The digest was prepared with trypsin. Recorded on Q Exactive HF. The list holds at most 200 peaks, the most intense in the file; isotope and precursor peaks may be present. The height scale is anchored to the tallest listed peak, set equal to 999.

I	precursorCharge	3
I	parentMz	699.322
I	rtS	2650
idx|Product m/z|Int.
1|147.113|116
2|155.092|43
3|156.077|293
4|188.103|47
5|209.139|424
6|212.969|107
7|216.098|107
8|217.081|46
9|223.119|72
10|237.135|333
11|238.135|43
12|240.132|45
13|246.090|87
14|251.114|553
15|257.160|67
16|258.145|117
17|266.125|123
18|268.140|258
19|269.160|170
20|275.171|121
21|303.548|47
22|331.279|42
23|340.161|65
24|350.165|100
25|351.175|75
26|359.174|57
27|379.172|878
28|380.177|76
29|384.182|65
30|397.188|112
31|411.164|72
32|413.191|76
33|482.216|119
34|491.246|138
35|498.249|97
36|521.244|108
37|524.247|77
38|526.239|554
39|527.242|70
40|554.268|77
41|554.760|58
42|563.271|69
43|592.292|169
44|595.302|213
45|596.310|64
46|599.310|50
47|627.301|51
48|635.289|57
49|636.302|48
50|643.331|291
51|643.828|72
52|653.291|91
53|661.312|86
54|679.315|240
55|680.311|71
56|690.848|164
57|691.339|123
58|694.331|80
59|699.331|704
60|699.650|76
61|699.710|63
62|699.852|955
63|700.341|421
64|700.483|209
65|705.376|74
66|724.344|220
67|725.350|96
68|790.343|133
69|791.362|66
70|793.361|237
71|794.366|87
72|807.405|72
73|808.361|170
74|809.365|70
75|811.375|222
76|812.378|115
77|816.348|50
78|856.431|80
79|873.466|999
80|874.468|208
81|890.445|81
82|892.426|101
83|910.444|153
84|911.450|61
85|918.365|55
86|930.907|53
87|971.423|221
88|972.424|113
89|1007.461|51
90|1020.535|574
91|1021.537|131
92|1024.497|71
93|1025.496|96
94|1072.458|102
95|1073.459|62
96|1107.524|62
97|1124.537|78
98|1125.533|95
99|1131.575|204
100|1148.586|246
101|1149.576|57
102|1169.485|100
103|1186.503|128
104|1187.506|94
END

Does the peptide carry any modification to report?
No, none.

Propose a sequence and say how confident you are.
HVMNLESVNTYEGTHDIH
How sure: 99%

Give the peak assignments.
y1	156.08
a2	209.14
b2	237.14
y2	269.16
y6 2+	340.16
b3-H2O	350.17
MNL internal	359.17
b7-H2O 2+	397.19
GTHD internal	411.16
b4	482.22
y4	521.24
b10-H2O 2+	554.27
b10-NH3 2+	554.76
b10 2+	563.27
b5	595.30
b5 13C	596.31
y6-H2O	661.31
y6	679.32
b6	724.34
b6 13C	725.35
y7-H2O	790.34
b7-H2O	793.36
b7-H2O 13C	794.37
y7	808.36
y7 13C	809.37
b7	811.38
b7 13C	812.38
b8-H2O	892.43
b8	910.44
b8 13C	911.45
y8	971.42
y8 13C	972.42
b9-NH3	1007.46
b9	1024.50
y9	1072.46
y9 13C	1073.46
b10-H2O	1107.52
b10	1125.53
y10-NH3	1169.49
y10	1186.50
y10 13C	1187.51